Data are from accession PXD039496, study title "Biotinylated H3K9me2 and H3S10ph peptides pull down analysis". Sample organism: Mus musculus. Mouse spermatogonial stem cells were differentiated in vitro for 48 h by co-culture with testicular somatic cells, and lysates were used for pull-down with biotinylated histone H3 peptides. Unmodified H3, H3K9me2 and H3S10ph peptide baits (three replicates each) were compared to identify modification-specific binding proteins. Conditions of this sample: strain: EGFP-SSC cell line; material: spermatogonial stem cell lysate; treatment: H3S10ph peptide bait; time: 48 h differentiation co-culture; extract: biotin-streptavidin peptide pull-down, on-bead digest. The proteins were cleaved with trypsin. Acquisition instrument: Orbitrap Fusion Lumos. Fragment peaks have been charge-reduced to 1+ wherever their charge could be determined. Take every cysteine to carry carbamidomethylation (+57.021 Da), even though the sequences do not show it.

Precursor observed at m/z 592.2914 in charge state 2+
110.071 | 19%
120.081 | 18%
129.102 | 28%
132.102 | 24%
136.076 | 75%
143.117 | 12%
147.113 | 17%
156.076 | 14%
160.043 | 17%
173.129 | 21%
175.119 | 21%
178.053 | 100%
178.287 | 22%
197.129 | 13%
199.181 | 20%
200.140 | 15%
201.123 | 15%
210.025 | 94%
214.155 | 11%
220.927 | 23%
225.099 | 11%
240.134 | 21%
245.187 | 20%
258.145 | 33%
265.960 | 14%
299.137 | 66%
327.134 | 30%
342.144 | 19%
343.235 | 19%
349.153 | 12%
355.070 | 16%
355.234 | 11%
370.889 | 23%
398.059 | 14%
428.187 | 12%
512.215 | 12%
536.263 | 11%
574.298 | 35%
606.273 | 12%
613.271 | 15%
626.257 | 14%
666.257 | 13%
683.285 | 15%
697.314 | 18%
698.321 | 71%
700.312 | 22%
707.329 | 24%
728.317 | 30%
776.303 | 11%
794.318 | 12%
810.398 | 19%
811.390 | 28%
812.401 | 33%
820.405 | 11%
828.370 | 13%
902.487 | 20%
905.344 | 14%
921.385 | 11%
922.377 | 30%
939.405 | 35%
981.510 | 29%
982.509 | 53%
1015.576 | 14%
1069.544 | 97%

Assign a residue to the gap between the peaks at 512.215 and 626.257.
Observed 114.042, residue mass 114.043, matched to asparagine (N).

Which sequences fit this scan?
YYGQNGQQIL, secure

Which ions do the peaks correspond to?
ion	m/z
y1	132.102
Y immonium	136.076
y2	245.187
a2	299.137
b2	327.134
internal YGQ	349.153
y3-H2O	355.234
internal QNGQ	428.187
b4	512.215
b5	626.257
b6-NH3	666.257
b6	683.285
b7-NH3	794.318
b8-H2O	921.385
b8-NH3	922.377
b8	939.405

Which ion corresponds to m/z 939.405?
The ion at m/z 939.405 is b8, corresponding to the first 8 residues (YYGQNGQQ), charge 1+.